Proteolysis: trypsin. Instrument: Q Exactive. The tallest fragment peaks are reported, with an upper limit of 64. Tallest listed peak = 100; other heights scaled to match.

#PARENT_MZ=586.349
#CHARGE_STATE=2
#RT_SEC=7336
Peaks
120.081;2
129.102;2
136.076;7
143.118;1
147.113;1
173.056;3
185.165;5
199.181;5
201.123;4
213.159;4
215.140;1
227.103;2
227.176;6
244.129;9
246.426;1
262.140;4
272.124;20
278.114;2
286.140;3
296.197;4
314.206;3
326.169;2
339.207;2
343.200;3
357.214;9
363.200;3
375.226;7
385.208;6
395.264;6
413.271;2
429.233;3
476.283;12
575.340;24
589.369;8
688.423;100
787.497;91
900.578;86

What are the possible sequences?
DGIVVIIDISK (99%)

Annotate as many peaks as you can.
688.423	y6
787.497	y7
575.340	y5
357.214	a4
385.208	b4
227.176	int II
199.181	int II-CO
185.165	int IV-CO
201.123	int IS
213.159	int IV
173.056	b2
286.140	b3
429.233	int IDIS
129.102	y1-H2O
147.113	y1

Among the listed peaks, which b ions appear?
b2, b3 and b4.

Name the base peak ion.
m/z: 688.423 | Ion: y6 | Description: the last 6 residues (IIDISK), charge 1+

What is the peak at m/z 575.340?
The ion y5 gives the peak at m/z 575.340; it corresponds to the last 5 residues (IDISK), charge 1+.

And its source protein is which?
Gem-associated protein 5 (GEMIN5, Q8TEQ6), residues 173 to 183.